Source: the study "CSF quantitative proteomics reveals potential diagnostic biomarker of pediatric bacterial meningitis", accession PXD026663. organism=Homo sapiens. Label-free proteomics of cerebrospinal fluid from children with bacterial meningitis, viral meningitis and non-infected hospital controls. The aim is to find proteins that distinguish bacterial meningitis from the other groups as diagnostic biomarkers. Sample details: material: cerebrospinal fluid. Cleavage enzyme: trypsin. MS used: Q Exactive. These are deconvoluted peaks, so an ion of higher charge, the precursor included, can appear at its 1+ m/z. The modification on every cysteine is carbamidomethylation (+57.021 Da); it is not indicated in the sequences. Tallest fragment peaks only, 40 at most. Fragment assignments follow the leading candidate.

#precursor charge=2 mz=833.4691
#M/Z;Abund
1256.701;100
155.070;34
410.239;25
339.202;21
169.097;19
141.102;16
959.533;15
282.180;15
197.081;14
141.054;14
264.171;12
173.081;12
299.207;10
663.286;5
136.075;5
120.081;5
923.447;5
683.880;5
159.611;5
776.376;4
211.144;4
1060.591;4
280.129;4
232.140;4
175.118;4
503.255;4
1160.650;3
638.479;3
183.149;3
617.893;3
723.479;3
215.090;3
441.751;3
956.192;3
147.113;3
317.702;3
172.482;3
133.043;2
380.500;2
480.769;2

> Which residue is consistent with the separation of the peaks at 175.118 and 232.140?
The residue matching the gap of 57.022 is glycine (G), residue mass 57.021.

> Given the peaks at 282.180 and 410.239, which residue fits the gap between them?
Taking the difference yields 128.059, in agreement with glutamine (Q), residue mass 128.059.

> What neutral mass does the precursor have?
First m/z − 1.00728, then × 2: 1664.924 Da.

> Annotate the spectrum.
- 175.118: y1 +R
- 232.140: y2 +G
- 959.533: y8
- 1256.701: y11 +PVT
- 169.097: b2 +AP
- 282.180: b3 +L
- 410.239: b4 +Q
- 683.880: y12-H2O++
- 264.171: b3-H2O
- 141.102: a2
- 183.149: PL-CO internal
- 211.144: PL internal
- 339.202: PLQ internal
- 120.081: Imm-F

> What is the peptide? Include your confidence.
APLQPVTPLQLFEGR (confident)

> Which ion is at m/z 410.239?
Identity of m/z 410.239: b4 - the first 4 residues (APLQ), charge 1+.

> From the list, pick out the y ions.
y1, y2, y8 and y11.